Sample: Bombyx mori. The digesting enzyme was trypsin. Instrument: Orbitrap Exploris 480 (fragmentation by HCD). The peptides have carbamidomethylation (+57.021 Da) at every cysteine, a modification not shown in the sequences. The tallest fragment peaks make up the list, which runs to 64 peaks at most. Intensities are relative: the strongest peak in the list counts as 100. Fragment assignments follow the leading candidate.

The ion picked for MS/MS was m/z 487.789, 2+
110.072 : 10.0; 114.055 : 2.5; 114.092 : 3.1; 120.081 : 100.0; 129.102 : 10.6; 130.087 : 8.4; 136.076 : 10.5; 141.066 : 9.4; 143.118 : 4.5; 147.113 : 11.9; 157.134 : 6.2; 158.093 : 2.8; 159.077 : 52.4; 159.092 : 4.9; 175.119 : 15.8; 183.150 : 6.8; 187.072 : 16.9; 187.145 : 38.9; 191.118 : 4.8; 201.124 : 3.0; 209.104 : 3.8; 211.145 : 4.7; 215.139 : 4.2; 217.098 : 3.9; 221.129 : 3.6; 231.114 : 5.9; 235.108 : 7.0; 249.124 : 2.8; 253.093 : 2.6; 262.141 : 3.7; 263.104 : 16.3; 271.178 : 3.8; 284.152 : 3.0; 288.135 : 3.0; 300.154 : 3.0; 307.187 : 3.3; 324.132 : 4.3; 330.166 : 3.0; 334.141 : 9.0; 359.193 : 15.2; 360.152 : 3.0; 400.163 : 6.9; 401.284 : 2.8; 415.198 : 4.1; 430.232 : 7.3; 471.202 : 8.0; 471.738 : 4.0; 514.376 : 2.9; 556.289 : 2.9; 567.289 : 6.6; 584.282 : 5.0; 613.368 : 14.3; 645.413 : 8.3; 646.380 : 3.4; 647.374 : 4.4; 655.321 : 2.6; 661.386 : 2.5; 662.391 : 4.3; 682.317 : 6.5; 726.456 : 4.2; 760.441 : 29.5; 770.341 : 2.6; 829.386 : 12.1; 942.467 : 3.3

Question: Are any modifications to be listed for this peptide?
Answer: None to report.

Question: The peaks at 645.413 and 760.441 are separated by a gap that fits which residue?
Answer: Gap of 115.028 observed, consistent with residue mass 115.027 for aspartate (D).

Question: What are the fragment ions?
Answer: 175.119 (y1+ +R), 401.284 (y3+ +LI), 514.376 (y4+ +I), 645.413 (y5+ +M), 760.441 (y6+ +D), 215.139 (b2+ +TI), 330.166 (b3+ +D), 158.093 (y1-NH3+), 271.178 (y2-NH3+), 187.145 (a2+)

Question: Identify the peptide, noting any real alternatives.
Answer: TIDMILIR (very strong, 99%)
Probable co-eluting peptide: DAFDALFDHAPDK, charge 3, m/z 487.89; its peaks: 147.113 (y1+), 187.072 (b2+), 262.141 (y2+), 334.141 (b3+), 359.193 (y3+), 430.232 (y4+), 567.289 (y5+), 682.317 (y6+), 829.386 (y7+), 942.467 (y8+)